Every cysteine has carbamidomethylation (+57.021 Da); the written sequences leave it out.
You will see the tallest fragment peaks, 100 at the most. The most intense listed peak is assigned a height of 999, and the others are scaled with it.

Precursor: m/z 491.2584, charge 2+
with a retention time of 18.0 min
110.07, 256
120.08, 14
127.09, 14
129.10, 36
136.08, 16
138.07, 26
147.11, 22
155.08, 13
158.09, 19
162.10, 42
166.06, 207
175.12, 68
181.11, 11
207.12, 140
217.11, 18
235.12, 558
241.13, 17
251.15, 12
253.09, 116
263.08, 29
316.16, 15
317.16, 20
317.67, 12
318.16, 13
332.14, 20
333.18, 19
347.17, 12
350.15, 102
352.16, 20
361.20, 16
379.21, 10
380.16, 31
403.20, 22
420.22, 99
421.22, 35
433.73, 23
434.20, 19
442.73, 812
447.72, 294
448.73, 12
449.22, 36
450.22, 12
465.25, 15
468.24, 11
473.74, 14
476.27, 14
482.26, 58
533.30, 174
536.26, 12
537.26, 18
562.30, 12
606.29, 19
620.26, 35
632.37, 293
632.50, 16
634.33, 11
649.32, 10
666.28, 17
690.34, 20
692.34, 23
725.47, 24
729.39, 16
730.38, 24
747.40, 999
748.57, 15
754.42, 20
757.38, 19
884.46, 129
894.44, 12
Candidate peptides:
1. PHDVLSGTR 0.99
Modified residues: none; Calculated monoisotopic mass: 980.5039 Da; Precursor error: -1.7 ppm; Bond coverage: 6 of 8; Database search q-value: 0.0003; Species: Homo sapiens; Measured neutral mass: 980.502 Da; Order not fixed by the main ion series: S6-T8
Assignments:
y7	747.40
y8++	442.73
b2	235.12
y6	632.37
imm H	110.07
y5	533.30
a2	207.12
y8	884.46
int(HD)	253.09
b3	350.15
y4	420.22
y1	175.12
parent-H2O++	482.26
b4	449.22
a4	421.22
y7-NH3	730.38
y8-H2O++	433.73
y4-NH3	403.20
b3-H2O	332.14
y1-NH3	158.09
b2-H2O	217.11
y7-H2O	729.39
y3-NH3	316.16
int(HDVL)	465.25
b5	562.30

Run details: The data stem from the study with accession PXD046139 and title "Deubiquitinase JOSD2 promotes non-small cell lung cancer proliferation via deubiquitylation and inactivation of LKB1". The origin of the sample is Homo sapiens. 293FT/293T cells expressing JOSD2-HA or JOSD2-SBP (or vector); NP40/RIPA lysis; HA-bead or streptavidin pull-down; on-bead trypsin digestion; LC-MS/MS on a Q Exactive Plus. Sample details: material: cell lysate affinity pull-down. The proteins underwent trypsin digestion. For these measurements the instrument was Q Exactive Plus and fragmentation was done by HCD.